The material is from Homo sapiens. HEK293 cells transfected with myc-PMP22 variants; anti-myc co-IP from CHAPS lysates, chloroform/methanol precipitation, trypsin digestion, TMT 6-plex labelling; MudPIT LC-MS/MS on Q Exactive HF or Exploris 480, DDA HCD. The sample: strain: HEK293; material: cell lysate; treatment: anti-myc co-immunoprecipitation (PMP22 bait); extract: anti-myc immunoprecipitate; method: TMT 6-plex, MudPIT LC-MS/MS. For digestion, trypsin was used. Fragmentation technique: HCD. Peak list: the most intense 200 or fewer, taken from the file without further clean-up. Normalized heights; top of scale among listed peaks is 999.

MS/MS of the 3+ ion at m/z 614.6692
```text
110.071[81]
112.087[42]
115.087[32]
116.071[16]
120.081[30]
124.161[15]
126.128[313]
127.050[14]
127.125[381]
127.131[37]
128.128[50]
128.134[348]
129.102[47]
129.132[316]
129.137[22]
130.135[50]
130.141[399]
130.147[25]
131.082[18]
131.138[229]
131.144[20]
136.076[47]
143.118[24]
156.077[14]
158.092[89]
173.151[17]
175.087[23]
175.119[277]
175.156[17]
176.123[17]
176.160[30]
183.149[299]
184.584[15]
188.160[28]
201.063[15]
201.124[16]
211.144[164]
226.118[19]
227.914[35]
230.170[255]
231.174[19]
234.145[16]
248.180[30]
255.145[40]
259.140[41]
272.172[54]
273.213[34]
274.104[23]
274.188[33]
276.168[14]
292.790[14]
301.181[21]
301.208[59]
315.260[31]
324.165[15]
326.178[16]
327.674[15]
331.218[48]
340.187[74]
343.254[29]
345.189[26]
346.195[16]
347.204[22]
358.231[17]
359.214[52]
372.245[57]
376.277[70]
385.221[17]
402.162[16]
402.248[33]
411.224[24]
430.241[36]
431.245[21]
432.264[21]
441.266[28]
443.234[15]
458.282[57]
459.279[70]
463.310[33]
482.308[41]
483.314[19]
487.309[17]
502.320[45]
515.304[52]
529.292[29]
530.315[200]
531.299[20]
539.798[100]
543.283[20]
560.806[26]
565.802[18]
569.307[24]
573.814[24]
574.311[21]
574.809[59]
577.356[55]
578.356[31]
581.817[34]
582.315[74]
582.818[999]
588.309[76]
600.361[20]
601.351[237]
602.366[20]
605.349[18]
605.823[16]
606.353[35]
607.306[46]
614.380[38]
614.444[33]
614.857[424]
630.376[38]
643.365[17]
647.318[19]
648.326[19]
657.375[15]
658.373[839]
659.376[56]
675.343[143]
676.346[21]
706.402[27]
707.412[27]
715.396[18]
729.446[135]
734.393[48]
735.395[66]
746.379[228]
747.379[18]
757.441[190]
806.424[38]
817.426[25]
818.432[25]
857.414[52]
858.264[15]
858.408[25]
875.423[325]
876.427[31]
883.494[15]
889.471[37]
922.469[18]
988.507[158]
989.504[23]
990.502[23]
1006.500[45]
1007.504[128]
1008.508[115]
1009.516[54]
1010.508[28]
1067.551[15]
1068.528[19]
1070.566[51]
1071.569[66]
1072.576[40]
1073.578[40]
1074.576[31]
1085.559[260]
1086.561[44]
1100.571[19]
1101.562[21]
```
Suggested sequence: [TMT6plex]-AASAAGVPLEASGEQVR, secure
Molecular formula: C75[13C]4H133N22[15N]O27; Calculated monoisotopic mass: 1840.9846 Da; Precursor error: +0.6 ppm; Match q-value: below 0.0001; From protein: Centrosomal protein of 170 kDa protein B (CEP170B, Q9Y4F5); Protein's organism: Homo sapiens; Observed mass: 1840.986 Da; Residues whose order the peaks leave open: G13-E14
Peak identities: 175.12 -> y1+, 274.19 -> y2+, 402.25 -> y3+, 588.31 -> y5+, 675.34 -> y6+, 746.38 -> y7+, 875.42 -> y8+, 988.51 -> y9+, 1085.56 -> y10+, 543.28 -> y10++, 301.21 -> b1+, 372.25 -> b2+, 459.28 -> b3+, 530.32 -> b4+, 601.35 -> b5+, 658.37 -> b6+, 757.44 -> b7+, 158.09 -> y1-NH3+, 385.22 -> y3-NH3+, 857.41 -> y8-H2O+, 1067.55 -> y10-H2O+, 1068.53 -> y10-NH3+, 441.27 -> b3-H2O+, 273.21 -> a1+, 502.32 -> a4+, 630.38 -> a6+, 729.45 -> a7+, 183.15 -> internal PL-CO, 211.14 -> internal PL, 274.10 -> internal SGE, 340.19 -> internal PLE, 402.16 -> internal SGEQ, 411.22 -> internal PLEA, 112.09 -> Imm-R-NH3, 230.17 -> whole tag, 126.13 -> reporter ion, 127.13 -> reporter ion, 127.13 -> reporter ion, 128.13 -> reporter ion, 128.13 -> reporter ion, 129.13 -> reporter ion, 129.14 -> reporter ion, 130.14 -> reporter ion, 130.14 -> reporter ion, 130.15 -> reporter ion, 131.14 -> reporter ion, 131.14 -> reporter ion, 176.12 -> y1+ M+1, 231.17 -> whole tag M+1, 659.38 -> b6+ M+1, 676.35 -> y6+ M+1, 747.38 -> y7+ M+1, 876.43 -> y8+ M+1, 989.50 -> y9+ M+1, 990.50 -> y9+ M+2, 1086.56 -> y10+ M+1